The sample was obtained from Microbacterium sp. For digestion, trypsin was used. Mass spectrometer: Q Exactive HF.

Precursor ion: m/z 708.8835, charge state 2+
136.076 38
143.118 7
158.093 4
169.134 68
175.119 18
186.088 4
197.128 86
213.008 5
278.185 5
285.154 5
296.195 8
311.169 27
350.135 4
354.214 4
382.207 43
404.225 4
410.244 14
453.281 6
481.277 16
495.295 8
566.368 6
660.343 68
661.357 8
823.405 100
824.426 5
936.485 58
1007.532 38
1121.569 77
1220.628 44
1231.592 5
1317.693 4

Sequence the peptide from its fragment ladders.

Precursor neutral mass is 1415.752 Da (m/z 708.8835, charge state 2+).

The y ions, taken from the C-terminus, build up from water plus a proton (19.018):
y1 175.119: +156.101 = R
y3 404.225: +229.106 = a gap consistent with Q + T
y 660.343: +256.118 = perhaps Q + Q
y 823.405: +163.062 = Y
y 936.485: +113.080 = L/I
y 1007.532: +71.047 = A
y 1121.569: +114.037 = N
y 1220.628: +99.059 = V
y 1317.693: +97.065 = P
From the final y ion to the full peptide (MH+): 99.07 = V

b series read N-terminus first; origin at a proton (1.007):
b2 197.128: +196.121 = a gap consistent with P + V
b3 296.195: +99.067 = V
b4 410.244: +114.049 = N
b5 481.277: +71.033 = A

From these steps alone: VPVNALY[gap 256.118][gap 229.106]R. L is written for L/I.

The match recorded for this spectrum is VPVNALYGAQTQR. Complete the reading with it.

The gap of 256.118 is GAQ, calculated 256.117.
The gap of 229.106 is TQ, calculated 229.106.
The whole peptide comes to 1415.752 Da, against 1415.752 measured.

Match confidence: 99%
Matched peaks: 136.076: immonium Y, 158.093: y1-NH3, 169.134: a2, 175.119: y1, 186.088: internal-NA, 197.128: b2, 278.185: b3-H2O, 285.154: internal-VNA, 296.195: b3, 311.169: internal-PVN, 382.207: internal-PVNA, 404.225: y3, 410.244: b4, 453.281: a5, 481.277: b5, 495.295: internal-PVNAL, 660.343: y6, 823.405: y7, 936.485: y8, 1007.532: y9, 1121.569: y10, 1220.628: y11, 1317.693: y12